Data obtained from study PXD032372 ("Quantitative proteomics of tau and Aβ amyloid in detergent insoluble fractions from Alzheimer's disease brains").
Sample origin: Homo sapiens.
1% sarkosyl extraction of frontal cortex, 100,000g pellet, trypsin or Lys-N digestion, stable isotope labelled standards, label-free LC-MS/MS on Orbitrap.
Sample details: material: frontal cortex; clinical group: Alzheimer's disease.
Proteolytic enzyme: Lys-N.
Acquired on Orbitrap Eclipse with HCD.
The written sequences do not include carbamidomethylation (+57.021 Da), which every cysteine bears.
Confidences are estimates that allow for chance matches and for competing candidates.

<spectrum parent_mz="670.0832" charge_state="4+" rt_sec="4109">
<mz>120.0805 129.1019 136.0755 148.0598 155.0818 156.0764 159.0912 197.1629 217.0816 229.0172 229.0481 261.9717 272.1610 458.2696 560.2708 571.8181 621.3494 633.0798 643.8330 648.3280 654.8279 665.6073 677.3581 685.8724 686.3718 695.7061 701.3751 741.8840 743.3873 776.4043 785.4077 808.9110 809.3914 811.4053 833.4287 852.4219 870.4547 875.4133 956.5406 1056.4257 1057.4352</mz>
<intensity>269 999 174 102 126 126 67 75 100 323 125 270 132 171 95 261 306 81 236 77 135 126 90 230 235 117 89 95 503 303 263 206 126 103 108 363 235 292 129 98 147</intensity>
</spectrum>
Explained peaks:
b5 560.27
y10²⁺ 571.82
y11²⁺ 621.35
y12-NH3²⁺ 677.36
y12²⁺ 685.87
y12²⁺ isotope 686.37
y13²⁺ 743.39
y14²⁺ 808.91
y15²⁺ 852.42
b8 875.41
Leading candidate: KSTQDLSDVSMDEVGIPLRNTERS (confidence 90%)
Modifications: none; Chemical formula: C109H185N33O43S; Theoretical neutral mass: 2676.3025 Da; Matched intensity: 32%; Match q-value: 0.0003; Neutral mass: 2676.304 Da